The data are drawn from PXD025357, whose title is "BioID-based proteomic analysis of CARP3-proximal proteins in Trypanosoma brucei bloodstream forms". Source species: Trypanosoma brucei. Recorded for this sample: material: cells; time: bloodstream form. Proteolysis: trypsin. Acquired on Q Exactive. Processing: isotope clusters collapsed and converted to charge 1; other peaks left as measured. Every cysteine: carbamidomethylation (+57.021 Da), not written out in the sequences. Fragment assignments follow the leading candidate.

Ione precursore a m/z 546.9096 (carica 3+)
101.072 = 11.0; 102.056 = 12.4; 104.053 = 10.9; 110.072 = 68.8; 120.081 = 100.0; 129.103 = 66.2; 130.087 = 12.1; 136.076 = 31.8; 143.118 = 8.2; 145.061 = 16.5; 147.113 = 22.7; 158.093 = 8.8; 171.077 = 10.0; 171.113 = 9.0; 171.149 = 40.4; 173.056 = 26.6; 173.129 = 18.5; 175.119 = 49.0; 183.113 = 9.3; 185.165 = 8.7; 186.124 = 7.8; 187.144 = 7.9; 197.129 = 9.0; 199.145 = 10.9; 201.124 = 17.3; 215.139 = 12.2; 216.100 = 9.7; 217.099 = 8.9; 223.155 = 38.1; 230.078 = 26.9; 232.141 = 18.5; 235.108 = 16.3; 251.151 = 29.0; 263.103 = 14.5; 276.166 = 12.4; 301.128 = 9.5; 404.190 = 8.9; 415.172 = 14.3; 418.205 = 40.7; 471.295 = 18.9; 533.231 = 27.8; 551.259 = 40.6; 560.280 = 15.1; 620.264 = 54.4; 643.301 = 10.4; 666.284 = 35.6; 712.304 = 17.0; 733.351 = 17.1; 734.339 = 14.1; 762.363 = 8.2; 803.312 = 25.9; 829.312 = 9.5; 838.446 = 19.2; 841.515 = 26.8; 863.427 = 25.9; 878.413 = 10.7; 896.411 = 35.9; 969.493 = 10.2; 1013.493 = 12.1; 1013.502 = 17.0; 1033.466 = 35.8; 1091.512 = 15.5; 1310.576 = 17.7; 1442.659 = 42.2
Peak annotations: 175.119 y1+ +R; 232.141 y2+ +G; 418.205 y4+ +GE; 533.231 y5+ +N[Deamidated]; 620.264 y6+ +S; 733.351 y7+ +I; 896.411 y8+ +Y; 1033.466 y9+ +H; 1310.576 y11+ +NY; 173.056 b2+ +DG; 230.078 b3+ +G; 158.093 y1-NH3+; 145.061 a2+; 415.172 int NYH; 102.056 immonium E; 110.072 immonium H; 136.076 immonium Y
Peptide: DGGVNYHYISN[Deamidated]GEGR, 99%
Modifications: deamidation on N11
Formula: C69H99N21O26
Calculated mass: 1637.7070 Da
Error: -0.0 ppm
Backbone bonds with an ion: 11 of 14
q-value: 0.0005
Protein: Vesicle-associated membrane protein, putative (Tb05.6E7.260, Q57UB0)
Residues: 51-65
Order taken from the database: D1-G2, N5-Y6, G12-E13